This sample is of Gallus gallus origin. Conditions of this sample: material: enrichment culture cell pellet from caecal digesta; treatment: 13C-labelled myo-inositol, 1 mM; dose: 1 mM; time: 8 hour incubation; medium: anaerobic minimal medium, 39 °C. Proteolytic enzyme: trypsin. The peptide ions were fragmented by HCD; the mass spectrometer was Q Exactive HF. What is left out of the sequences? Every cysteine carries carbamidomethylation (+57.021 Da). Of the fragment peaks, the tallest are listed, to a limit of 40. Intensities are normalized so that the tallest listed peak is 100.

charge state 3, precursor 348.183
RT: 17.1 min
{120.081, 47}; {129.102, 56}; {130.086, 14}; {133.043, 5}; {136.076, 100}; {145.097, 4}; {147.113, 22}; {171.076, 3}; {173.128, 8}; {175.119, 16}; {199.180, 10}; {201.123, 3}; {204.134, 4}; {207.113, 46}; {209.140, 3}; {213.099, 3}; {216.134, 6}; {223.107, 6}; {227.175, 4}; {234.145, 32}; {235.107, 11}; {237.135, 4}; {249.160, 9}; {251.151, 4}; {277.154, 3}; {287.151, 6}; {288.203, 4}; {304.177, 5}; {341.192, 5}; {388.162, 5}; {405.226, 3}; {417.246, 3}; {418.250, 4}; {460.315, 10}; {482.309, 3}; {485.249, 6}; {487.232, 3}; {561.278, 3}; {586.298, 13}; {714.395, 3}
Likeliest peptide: CDSILIHGK
Confidence: 55%
Could also be: HPM[+15.9949]NSLISK, probability 15%
Measured neutral mass: 1041.527 Da
Peak annotations under the best match:
- 129.102: y1-18
- 130.086: y1-17
- 133.043: a1
- 147.113: y1
- 204.134: y2
- 341.192: y3